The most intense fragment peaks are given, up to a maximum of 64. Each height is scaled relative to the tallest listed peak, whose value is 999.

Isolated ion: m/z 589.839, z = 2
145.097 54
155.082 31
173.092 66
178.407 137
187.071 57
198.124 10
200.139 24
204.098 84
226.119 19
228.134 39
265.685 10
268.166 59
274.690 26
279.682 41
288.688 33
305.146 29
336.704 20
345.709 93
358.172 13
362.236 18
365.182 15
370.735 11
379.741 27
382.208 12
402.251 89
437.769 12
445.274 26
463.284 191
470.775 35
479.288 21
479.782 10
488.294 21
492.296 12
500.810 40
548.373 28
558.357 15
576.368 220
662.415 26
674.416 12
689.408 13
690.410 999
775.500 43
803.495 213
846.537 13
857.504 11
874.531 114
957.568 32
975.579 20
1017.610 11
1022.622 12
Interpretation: [TMTpro]-GTINLATAN
ID confidence: 99%
Modifications: a TMTpro tag on the N-terminus | Calculated monoisotopic mass: 1177.6627 Da | Explained intensity: 75% | Backbone bonds with an ion: 7 of 8 | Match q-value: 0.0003 | From protein: Oxysterol-binding protein 1 (OSBP, P22059) | Taxon: Homo sapiens | Neutral mass: 1177.663 Da | Residues the ladder does not order: A8-N9
Peak labels: y2 +AN (204.10); y3 +T (305.15); b1 +[TMTpro]-G (362.24); b2 +T (463.28); b3 +I (576.37); b4 +N (690.41); b5 +L (803.50); b6 +A (874.53); b7 +T (975.58); y2-NH3 (187.07); y4-H2O (358.17); b2-H2O (445.27); b3-H2O (558.36); b6-NH3 (857.50); b7-H2O (957.57); a3 (548.37); a4 (662.42); a5 (775.50); a6 (846.54); int(AT-CO) (145.10); int(AT-H2O) (155.08); int(AT) (173.09); int(IN-CO) (200.14); int(IN) (228.13)

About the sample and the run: The sample is from Homo sapiens. Recorded for this sample: strain: HCT116; material: cell lysate; extract: soluble fraction after 48-58 °C heat gradient; multiplexed treatments: water control, O-acetyl-ADP-ribose, ADP-ribose, nicotinamide, NAD, AMP (1 mM each). Proteolysis: trypsin. Note that the data were acquired on Orbitrap Fusion Lumos with HCD fragmentation.